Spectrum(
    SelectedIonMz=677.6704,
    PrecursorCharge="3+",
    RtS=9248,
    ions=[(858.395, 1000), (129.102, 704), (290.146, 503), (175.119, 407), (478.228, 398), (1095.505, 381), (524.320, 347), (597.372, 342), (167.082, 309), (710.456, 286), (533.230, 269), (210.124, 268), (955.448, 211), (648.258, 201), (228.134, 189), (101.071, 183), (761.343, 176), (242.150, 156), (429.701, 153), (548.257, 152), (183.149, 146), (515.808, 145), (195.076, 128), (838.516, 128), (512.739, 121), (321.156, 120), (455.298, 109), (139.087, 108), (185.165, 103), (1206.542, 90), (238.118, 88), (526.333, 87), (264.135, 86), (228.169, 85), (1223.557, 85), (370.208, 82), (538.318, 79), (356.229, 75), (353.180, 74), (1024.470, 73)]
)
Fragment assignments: 175.119 -> y1 +R, 290.146 -> y2 +D, 533.230 -> y4 +QD, 648.258 -> y5 +D, 761.343 -> y6 +L, 858.395 -> y7 +P, 429.701 -> y7^2, 955.448 -> y8 +P, 478.228 -> y8^2, 228.169 -> b2 +KV, 356.229 -> b3 +Q, 455.298 -> b4 +V, 526.333 -> b5 +A, 597.372 -> b6 +A, 710.456 -> b7 +L, 838.516 -> b8 +Q, 1024.470 -> y9-H3PO4, 512.739 -> y9-H3PO4^2, 1095.505 -> y10-H3PO4, 548.257 -> y10-H3PO4^2, 1223.557 -> y11-H3PO4, 538.318 -> b11-H3PO4^2, 228.134 -> internal-VQ, 242.150 -> internal-LQ, 370.208 -> internal-QVAA, 101.071 -> imm Q
Leading candidate: KVQVAALQAS(+79.97)PPLDQDDR
Match confidence: confident, 99%
PTMs: phosphorylation on S10
Formula: C83H140N25O32P
Calculated mass: 2029.9834 Da
Precursor error: +2.9 ppm
Intensity explained: 69%
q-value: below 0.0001
Protein match: Tight junction protein 2 (TJP2, Q9UDY2)
Position in protein: 121-138
Organism: Homo sapiens
Measured neutral mass: 2029.989 Da

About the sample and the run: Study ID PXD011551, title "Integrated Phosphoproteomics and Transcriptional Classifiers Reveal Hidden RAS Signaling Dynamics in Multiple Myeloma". The sample comes from Homo sapiens. Digestion of the proteins employed trypsin. The peptide ions were fragmented by HCD; the mass spectrometer was Q Exactive Plus.